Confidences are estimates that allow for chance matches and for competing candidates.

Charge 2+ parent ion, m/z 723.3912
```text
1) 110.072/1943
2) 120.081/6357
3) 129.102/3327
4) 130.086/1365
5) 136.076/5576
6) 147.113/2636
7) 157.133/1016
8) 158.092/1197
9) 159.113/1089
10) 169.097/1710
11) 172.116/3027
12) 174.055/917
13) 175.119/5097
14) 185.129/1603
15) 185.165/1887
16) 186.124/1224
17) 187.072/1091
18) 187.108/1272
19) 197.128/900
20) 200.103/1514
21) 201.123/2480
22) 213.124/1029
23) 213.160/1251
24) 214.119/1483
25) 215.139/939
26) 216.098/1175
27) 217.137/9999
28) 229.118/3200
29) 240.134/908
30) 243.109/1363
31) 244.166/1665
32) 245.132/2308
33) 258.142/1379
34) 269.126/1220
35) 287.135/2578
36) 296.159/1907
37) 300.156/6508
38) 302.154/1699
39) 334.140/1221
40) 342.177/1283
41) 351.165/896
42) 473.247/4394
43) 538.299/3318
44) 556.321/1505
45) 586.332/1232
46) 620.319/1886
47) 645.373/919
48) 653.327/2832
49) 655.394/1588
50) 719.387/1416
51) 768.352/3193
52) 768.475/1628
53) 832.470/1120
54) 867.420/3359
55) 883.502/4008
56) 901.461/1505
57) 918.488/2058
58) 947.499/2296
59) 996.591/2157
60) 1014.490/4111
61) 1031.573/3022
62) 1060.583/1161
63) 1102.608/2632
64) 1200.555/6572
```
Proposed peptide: VSAGAIDLVANM(ox)LR
Match confidence: probable, 90%
Theoretical neutral mass: 1444.7708 Da
Share of listed intensity explained: 20%
Order not shown by the fragments: V1-S2, G4-A5, A10-L13
Ions assigned: y1-17 at 158.09, a2 at 159.11, b2-18 at 169.10, y1 at 175.12, b2 at 187.11, b3-18 at 240.13, b3 at 258.14, y5-64 at 556.32, y5 at 620.32, y6 at 719.39, y7-64 at 768.48, y7 at 832.47, y8-64 at 883.50, y8 at 947.50, y9-64 at 996.59, y9 at 1060.58

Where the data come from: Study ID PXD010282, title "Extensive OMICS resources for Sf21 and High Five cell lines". The study covers Spodoptera frugiperda and Trichoplusia ni. Enzymatic digestion was performed using trypsin. Where isotope peaks gave a fragment's charge, it was converted to its singly charged m/z.